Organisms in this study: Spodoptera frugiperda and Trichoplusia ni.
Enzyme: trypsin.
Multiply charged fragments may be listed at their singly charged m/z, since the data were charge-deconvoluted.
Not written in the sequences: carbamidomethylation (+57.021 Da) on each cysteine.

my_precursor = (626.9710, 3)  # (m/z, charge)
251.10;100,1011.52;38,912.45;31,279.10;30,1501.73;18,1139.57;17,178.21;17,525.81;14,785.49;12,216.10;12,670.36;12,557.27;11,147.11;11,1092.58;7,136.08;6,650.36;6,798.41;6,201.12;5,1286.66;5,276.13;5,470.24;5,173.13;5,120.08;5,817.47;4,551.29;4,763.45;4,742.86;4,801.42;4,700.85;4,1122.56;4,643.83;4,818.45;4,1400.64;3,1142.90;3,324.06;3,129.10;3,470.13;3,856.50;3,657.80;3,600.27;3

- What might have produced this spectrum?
  DYVTNFQVNQLSHADK, 99%

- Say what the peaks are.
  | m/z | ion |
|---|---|
| 251.10 | a(2) |
| 1011.52 | y(9) |
| 912.45 | y(8) |
| 279.10 | b(2) |
| 1501.73 | y(13) |
| 1139.57 | y(10) |
| 216.10 | int TN |
| 670.36 | y(6) |
| 557.27 | y(5) |
| 147.11 | y(1) |
| 136.08 | Y immonium |
| 798.41 | y(7) |
| 201.12 | int VT |
| 1286.66 | y(11) |
| 276.13 | int FQ |
| 470.24 | y(4) |
| 173.13 | int VT-28 |
| 120.08 | F immonium |
| 742.86 | y(13)-17(2+) |
| 700.85 | y(12)(2+) |
| 1122.56 | y(10)-17 |
| 643.83 | y(11)(2+) |
| 129.10 | y(1)-18 |

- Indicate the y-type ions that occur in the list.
  y1, y4, y5, y6, y7, y8, y9, y10, y11, y12 and y13.

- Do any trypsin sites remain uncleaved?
  No missed sites.

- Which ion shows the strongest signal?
  The ion a(2) accounts for m/z 251.10: the first 2 residues (DY), charge 1+, minus CO.